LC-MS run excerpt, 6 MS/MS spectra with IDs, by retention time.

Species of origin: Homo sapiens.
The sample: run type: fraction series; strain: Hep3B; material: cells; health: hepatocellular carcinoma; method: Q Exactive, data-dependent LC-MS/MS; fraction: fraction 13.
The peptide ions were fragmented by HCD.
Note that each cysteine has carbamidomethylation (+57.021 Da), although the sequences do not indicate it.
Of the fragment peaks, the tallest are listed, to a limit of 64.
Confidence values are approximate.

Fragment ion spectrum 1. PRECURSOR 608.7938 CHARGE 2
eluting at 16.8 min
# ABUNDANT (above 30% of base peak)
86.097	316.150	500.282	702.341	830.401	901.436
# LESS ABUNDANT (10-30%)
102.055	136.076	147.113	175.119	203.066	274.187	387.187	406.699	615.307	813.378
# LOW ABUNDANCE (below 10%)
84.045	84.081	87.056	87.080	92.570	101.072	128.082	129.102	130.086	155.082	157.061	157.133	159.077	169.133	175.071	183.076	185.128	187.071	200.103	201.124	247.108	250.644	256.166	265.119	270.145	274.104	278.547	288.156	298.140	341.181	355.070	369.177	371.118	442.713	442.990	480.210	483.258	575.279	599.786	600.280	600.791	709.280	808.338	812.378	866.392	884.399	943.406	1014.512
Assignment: SDLAQSDPEVR, high
Bonds covered: 8 of 10
Fragment annotation: 84.045 (imm. E-H2O) | 86.097 (imm. L/I) | 101.072 (imm. Q) | 102.055 (imm. E) | 157.133 (LA-CO internal) | 175.071 (a2) | 175.119 (y1) | 185.128 (LA internal) | 200.103 (AQ internal) | 203.066 (b2) | 274.187 (y2) | 288.156 (a3) | 298.140 (b3-H2O) | 316.150 (b3) | 369.177 (b4-H2O) | 387.187 (b4) | 406.699 (y7-H2O++) | 442.713 (y8-NH3++) | 483.258 (y4-NH3) | 500.282 (y4) | 599.786 (precursor-H2O++) | 600.280 (precursor-NH3++) | 615.307 (y5) | 702.341 (y6) | 813.378 (y7-NH3) | 830.401 (y7) | 901.436 (y8) | 943.406 (b9) | 1014.512 (y9)

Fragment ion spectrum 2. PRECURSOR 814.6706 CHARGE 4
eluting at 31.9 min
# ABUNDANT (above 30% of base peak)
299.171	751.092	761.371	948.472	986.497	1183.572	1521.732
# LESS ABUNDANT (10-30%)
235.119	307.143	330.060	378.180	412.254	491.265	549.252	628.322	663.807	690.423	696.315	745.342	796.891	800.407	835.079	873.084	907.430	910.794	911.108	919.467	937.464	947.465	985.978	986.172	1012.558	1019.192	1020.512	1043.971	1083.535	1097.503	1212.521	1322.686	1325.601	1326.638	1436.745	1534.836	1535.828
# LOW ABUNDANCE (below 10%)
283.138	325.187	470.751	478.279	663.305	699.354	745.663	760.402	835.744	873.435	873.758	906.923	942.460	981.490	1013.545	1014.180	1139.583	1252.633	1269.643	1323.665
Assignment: AQVIILNHPGQISAGYAPVLDCHTAHIACK picked at isotope +1, fairly high
Bonds covered: 21 of 29
Fragment annotation: 235.119 (HP internal) | 283.138 (PGQ internal) | 299.171 (b3) | 307.143 (y2) | 378.180 (y3) | 412.254 (b4) | 478.279 (ILNH internal) | 491.265 (y4) | 549.252 (y9++) | 628.322 (y5) | 663.305 (y11++) | 663.807 (y11++ isotope) | 699.354 (y6) | 761.371 (y13++) | 796.891 (y14++) | 800.407 (y7) | 835.079 (y23+++) | 873.084 (y24+++) | 906.923 (y16++) | 907.430 (y16++ isotope) | 919.467 (y8-H2O) | 937.464 (y8) | 942.460 (y17++) | 948.472 (y26+++) | 985.978 (y18++) | 986.172 (y27+++) | 1013.545 (b20-NH3++) | 1019.192 (y28+++) | 1097.503 (y9) | 1183.572 (y22++) | 1212.521 (y10) | 1269.643 (b24-H2O++) | 1325.601 (y11) | 1521.732 (y13)

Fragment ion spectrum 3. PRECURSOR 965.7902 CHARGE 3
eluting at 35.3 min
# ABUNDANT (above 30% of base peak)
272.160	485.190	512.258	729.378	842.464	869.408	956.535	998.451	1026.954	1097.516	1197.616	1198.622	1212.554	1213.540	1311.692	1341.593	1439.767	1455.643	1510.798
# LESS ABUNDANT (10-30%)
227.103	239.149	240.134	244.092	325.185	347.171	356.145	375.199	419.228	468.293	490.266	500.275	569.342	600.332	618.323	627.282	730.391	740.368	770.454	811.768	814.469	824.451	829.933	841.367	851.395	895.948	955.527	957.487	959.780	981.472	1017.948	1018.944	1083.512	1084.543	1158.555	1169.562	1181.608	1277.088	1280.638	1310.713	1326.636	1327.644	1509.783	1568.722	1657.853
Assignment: LTQKEEIPEEELNEDVEEIDHAER picked at isotope +1, fairly high
Bonds covered: 15 of 23
Fragment annotation: 227.103 (PE internal) | 244.092 (NE internal) | 325.185 (b3-H2O) | 356.145 (PEE internal) | 375.199 (y3) | 485.190 (PEEE internal) | 500.275 (KEEI internal) | 512.258 (y4) | 600.332 (b5) | 627.282 (y5) | 729.378 (b6) | 740.368 (y6) | 814.469 (a7) | 824.451 (b7-H2O) | 842.464 (b7) | 851.395 (y7-H2O) | 869.408 (y7) | 959.780 (precursor-NH3+++) | 998.451 (y8) | 1017.948 (y17-H2O++) | 1026.954 (y17++) | 1083.512 (y18++) | 1097.516 (y9) | 1197.616 (b10) | 1198.622 (b10 isotope) | 1212.554 (y10) | 1326.636 (b11) | 1327.644 (b11 isotope) | 1341.593 (y11) | 1455.643 (y12) | 1568.722 (y13)

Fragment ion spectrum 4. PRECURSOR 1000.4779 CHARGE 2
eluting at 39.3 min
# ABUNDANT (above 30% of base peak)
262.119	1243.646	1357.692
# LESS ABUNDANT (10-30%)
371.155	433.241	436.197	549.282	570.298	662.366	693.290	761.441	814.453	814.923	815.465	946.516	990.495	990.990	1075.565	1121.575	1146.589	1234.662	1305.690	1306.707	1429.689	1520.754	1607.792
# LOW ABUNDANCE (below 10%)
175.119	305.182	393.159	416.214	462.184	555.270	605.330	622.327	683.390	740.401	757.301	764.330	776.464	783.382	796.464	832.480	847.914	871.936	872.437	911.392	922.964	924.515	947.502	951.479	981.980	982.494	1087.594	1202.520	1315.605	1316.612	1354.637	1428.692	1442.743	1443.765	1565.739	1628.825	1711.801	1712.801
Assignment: FNMSYNPAENAVLLCTR, fairly high
Bonds covered: 14 of 16
Fragment annotation: 175.119 (y1) | 262.119 (b2) | 393.159 (b3) | 436.197 (y3) | 462.184 (b4-H2O) | 549.282 (y4) | 622.327 (y11++) | 662.366 (y5) | 757.301 (b6) | 761.441 (y6) | 814.453 (y7-H2O) | 832.480 (y7) | 946.516 (y8) | 1075.565 (y9) | 1146.589 (y10) | 1243.646 (y11) | 1357.692 (y12) | 1520.754 (y13) | 1607.792 (y14)

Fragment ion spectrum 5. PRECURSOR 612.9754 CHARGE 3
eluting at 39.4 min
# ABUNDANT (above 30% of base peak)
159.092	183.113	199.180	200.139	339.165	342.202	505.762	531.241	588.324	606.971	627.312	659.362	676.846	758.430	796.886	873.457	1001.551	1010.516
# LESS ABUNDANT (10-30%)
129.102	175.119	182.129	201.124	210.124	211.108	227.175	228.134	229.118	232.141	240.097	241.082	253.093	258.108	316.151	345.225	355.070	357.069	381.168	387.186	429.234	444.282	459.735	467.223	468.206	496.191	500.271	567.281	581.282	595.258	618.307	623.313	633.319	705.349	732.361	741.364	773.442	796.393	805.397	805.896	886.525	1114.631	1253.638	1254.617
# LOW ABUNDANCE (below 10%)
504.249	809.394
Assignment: QVQEVGWHDVAGWLGR, high
Bonds covered: 12 of 15
Fragment annotation: 159.092 (imm. W) | 175.119 (y1) | 200.139 (a2) | 201.124 (EV-CO internal) | 210.124 (b2-H2O) | 211.108 (b2-NH3) | 228.134 (b2) | 229.118 (EV internal) | 232.141 (y2) | 240.097 (QE-H2O internal) | 253.093 (HD internal) | 258.108 (QE internal) | 339.165 (b3-NH3) | 345.225 (y3) | 381.168 (GWH internal) | 467.223 (b4-H2O) | 468.206 (b4-NH3) | 496.191 (GWHD internal) | 505.762 (y9++) | 531.241 (b9-H2O++) | 567.281 (b5-NH3) | 588.324 (y5) | 606.971 (precursor-H2O+++) | 618.307 (y11-H2O++) | 623.313 (b6-H2O) | 627.312 (y11++) | 659.362 (y6) | 676.846 (y12++) | 732.361 (y13-H2O++) | 741.364 (y13++) | 758.430 (y7) | 796.393 (y14-H2O++) | 796.886 (y14-NH3++) | 805.397 (y14++) | 805.896 (y14++ isotope) | 809.394 (b7-H2O) | 873.457 (y8) | 1010.516 (y9)

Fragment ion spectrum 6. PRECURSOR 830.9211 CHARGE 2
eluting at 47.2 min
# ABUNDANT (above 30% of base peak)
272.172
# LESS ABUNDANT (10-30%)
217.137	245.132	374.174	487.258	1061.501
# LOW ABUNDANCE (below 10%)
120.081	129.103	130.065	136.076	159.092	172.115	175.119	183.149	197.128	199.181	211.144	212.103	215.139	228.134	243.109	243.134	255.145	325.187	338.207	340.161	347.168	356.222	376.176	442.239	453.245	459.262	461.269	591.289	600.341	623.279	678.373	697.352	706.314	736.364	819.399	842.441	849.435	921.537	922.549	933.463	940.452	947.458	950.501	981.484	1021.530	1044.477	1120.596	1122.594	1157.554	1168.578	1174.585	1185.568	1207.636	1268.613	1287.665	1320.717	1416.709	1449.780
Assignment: MLELINQLDGFDPR, high
Bonds covered: 10 of 13
Fragment annotation: 120.081 (imm. F) | 175.119 (y1) | 215.139 (LE-CO internal) | 217.137 (a2) | 228.134 (IN internal) | 243.109 (NQ internal) | 243.134 (LE internal) | 245.132 (b2) | 255.145 (y2-NH3) | 272.172 (y2) | 374.174 (b3) | 459.262 (a4) | 487.258 (b4) | 591.289 (y5) | 600.341 (b5) | 697.352 (b6-NH3) | 706.314 (y6) | 819.399 (y7) | 842.441 (b7) | 947.458 (y8) | 1044.477 (y9-NH3) | 1061.501 (y9) | 1157.554 (y10-NH3) | 1174.585 (y10) | 1287.665 (y11) | 1416.709 (y12)